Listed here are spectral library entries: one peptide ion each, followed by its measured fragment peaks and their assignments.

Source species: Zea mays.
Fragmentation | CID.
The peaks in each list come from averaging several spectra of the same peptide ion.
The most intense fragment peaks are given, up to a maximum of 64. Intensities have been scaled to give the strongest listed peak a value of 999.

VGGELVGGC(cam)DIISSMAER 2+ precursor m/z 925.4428
244.088	106	int. GGE
343.155	318	b4
357.170	384	int. GGEL
375.192	132	y3
410.233	134	?
411.216	140	?
428.242	347	?
438.226	155	b5-H2O
442.220	119	?
457.242	291	?
506.231	137	y4
510.285	156	?
527.311	431	a6
537.297	128	b6-H2O
555.305	999	b6
584.331	134	a7
593.261	297	y5
612.325	193	b7
669.347	142	b8
680.292	818	y6
682.292	155	?
697.811	132	y13 2+
754.354	162	y14 2+
793.376	548	y7
829.372	116	b9
847.385	99	y16 2+
906.459	178	y8
916.424	198	parent-H2O 2+
944.406	92	b10
1021.485	180	y9
1057.480	163	b11
1170.568	146	b12
1181.515	115	y10
1238.536	252	y11
1295.556	990	y12
1394.622	219	y13
Chance of being right: 0.99

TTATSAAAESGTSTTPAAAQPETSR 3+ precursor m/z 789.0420
262.145	80	y2
375.183	113	b4
444.198	72	b5-H2O
456.237	82	?
462.210	99	b5
497.228	80	?
514.256	410	y10 2+
515.248	120	b6-H2O
525.233	72	?
533.248	108	b6
550.737	87	?
564.780	70	y11 2+
565.282	78	y11 2+ isotope
568.269	52	?
583.248	109	?
586.267	118	b7-H2O
589.285	765	y5
591.286	204	?
601.259	126	?
604.281	128	b7
610.273	143	?
613.272	55	?
633.778	75	?
657.281	69	?
660.791	127	?
661.802	101	?
669.260	66	?
717.336	152	y6
718.312	193	?
723.823	72	?
725.299	60	?
731.295	49	?
743.292	91	?
780.342	91	?
787.366	129	?
791.306	82	?
791.384	71	?
804.352	68	b9
846.378	58	?
859.416	243	y8
873.378	75	b10-H2O
891.391	104	b10
898.920	81	?
930.409	57	b11-H2O
930.456	134	y9
931.473	31	y9 isotope
1027.501	999	y10
1029.518	170	?
1118.476	84	b13-H2O
1128.543	15	y11
1201.526	22	?
1220.532	35	?
1231.612	51	?
1321.576	68	?
Chance of being right: 0.99

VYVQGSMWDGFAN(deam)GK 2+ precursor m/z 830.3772
263.135	731	b2
319.160	313	y3
329.141	304	?
362.202	463	b3
390.189	293	y4
413.208	445	?
418.223	220	?
431.192	237	?
438.243	213	?
455.216	282	?
458.239	294	?
490.266	248	b4
543.316	343	?
548.296	225	?
594.279	248	y6
641.269	206	y12-NH3 2+
643.334	255	?
649.770	310	y12 2+
650.276	431	y12 2+ isotope
680.264	212	?
684.291	222	?
694.787	562	?
699.299	412	y13 2+
703.358	288	?
709.308	408	y7
710.306	499	?
717.375	224	?
723.301	506	?
723.779	249	?
740.292	468	?
744.820	277	?
755.333	236	?
765.378	233	?
774.389	403	?
780.827	253	y14 2+
781.339	226	y14 2+ isotope
811.436	392	?
816.404	220	?
817.413	340	?
820.316	252	?
821.356	212	parent-H2O 2+
821.865	262	parent-NH3 2+
822.145	204	?
822.398	441	?
822.415	451	?
824.389	328	?
826.387	213	?
832.098	232	?
832.380	377	?
832.425	999	?
835.412	371	?
835.932	389	?
836.435	473	?
842.458	368	?
895.387	771	y8
897.407	239	?
1015.499	205	?
1026.424	218	y9
1114.462	228	?
1163.507	220	?
1170.469	613	y11
1190.574	212	?
1298.533	244	y12
1299.525	303	y12 isotope
Chance of being right: 0.99

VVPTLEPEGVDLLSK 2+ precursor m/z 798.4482
312.186	36	int. PTL
413.229	19	?
442.233	38	?
460.307	15	y4
492.312	19	b5-H2O
510.323	18	b5
540.299	26	?
575.336	24	y5
639.362	76	b6
674.399	13	y6
690.365	66	y13-H2O 2+
699.370	999	y13 2+
731.423	21	y7
748.906	46	y14 2+
790.409	15	?
800.386	28	?
800.740	273	?
800.934	134	?
801.079	129	?
860.461	17	y8
957.514	270	y9
1086.557	83	y10
1199.627	47	y11
1300.684	17	y12
1397.736	49	y13
Chance of being right: 0.99

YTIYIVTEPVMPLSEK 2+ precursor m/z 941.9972
360.186	234	b3-H2O
378.196	218	b3
513.260	180	a4
523.247	124	b4-H2O
541.257	531	b4
573.317	481	y5
626.344	219	a5
636.328	184	b5-H2O
640.325	145	?
654.340	456	b5
704.354	160	y6
735.401	142	b6-H2O
743.369	264	?
753.406	307	b6
836.443	122	b7-H2O
856.451	132	?
900.474	999	y8
965.482	178	b8-H2O
983.495	136	b8
1029.515	286	y9
1130.562	533	y10
1229.628	400	y11
1342.713	147	y12
Chance of being right: 0.99

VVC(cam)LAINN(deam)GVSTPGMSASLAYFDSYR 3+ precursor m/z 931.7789
359.167	204	b3
425.207	219	y3
472.248	207	b4
540.232	202	y4
543.287	510	b5
557.300	175	?
640.357	504	?
656.370	569	b6
688.307	248	?
715.333	145	?
770.412	264	b7
774.341	93	y14-NH3 2+
782.847	751	y14 2+
833.371	165	y15 2+
846.501	445	?
850.361	926	y6
860.382	174	?
921.397	999	y7
943.461	122	?
954.525	259	?
1034.477	284	y8
1041.525	220	b10
1069.462	140	y20 2+
1110.553	99	b11-H2O
1121.511	415	y9
1128.559	103	b11
1192.550	180	y10
1211.596	125	b12-H2O
1212.595	155	b12-H2O isotope
1229.606	146	b12
1279.582	158	y11
Chance of being right: 0.95